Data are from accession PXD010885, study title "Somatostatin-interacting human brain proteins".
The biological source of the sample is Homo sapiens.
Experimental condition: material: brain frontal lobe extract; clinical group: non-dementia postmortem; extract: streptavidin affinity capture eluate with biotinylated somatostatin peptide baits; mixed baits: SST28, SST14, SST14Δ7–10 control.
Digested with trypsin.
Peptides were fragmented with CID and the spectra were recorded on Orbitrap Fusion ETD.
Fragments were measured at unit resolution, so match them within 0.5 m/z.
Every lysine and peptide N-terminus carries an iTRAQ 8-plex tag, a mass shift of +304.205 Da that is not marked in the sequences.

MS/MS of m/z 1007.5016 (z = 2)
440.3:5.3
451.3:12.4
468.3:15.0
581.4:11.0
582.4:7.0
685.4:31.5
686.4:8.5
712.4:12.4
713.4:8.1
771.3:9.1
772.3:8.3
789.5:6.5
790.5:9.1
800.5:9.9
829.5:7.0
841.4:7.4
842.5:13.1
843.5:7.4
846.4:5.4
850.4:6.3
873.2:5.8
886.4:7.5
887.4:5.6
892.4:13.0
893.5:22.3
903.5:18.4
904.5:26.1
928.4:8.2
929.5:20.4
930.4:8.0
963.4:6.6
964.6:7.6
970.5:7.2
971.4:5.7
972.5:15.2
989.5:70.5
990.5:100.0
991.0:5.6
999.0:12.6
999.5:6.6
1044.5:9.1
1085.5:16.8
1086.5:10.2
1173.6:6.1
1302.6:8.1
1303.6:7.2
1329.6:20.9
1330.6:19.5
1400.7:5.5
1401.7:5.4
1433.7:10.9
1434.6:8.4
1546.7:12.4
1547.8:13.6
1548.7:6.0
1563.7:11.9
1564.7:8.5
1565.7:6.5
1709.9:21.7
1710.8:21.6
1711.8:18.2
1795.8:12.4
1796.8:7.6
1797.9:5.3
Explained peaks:
- 451.3: y1+
- 685.4: y3+
- 800.5: y4+
- 929.5: y5+
- 1044.5: y6+
- 1173.6: y7+
- 1302.6: y8+
- 1433.7: y9+
- 1546.7: y10+
- 468.3: b1+
- 581.4: b2+
- 712.4: b3+
- 841.4: b4+
- 970.5: b5+
- 1085.5: b6+
- 1329.6: b8+
- 1400.7: b9+
- 1563.7: b10+
- 440.3: a1+
- 686.4: y3+ isotope
- 930.4: y5+ isotope
- 971.4: b5+ isotope
- 1086.5: b6+ isotope
- 1303.6: y8+ isotope
- 1330.6: b8+ isotope
- 1401.7: b9+ isotope
- 1434.6: y9+ isotope
- 1547.8: y10+ isotope
- 1564.7: b10+ isotope
Leading candidate: YLMEEDEDAYK
ID confidence: firm, 99%
Matched intensity: 39% | Bond coverage: 10 of 10 | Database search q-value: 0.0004 | Protein match: Large ribosomal subunit protein uL18 (RPL5, P46777) | Organism: Homo sapiens | Measured neutral mass: 2012.989 Da